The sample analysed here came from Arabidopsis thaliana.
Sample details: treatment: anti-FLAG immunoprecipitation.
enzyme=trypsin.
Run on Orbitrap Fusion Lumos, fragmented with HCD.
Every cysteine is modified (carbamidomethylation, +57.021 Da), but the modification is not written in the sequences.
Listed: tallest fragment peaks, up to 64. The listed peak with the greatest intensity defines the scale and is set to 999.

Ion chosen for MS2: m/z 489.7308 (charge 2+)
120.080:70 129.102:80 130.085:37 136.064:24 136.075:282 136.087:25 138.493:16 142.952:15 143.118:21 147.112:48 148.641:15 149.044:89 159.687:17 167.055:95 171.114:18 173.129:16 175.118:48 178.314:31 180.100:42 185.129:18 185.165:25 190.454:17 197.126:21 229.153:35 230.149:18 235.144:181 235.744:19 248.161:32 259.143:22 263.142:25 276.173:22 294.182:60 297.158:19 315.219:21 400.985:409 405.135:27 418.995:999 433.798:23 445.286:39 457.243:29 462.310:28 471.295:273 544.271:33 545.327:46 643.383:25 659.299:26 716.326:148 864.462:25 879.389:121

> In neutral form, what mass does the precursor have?
In daltons, 977.447, from (m/z − 1.00728) × 2.

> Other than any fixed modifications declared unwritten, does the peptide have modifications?
None to report.

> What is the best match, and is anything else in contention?
VYGDSYFK
P(correct): 99%
Other possibilities: n/a

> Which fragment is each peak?
F immonium (120.080); y1-18 (129.102); y1-17 (130.085); Y immonium (136.075); y1 (147.112); a2 (235.144); b2 (263.142); y2-18 (276.173); y2 (294.182); y3 (457.243); y4 (544.271); y5 (659.299); y6 (716.326); y7 (879.389)

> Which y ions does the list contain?
y1, y2, y3, y4, y5, y6 and y7.

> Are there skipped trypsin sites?
There are none.

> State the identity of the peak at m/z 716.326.
The identity of the m/z 716.326 peak is y6: the last 6 residues (GDSYFK), charge 1+.

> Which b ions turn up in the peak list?
b2.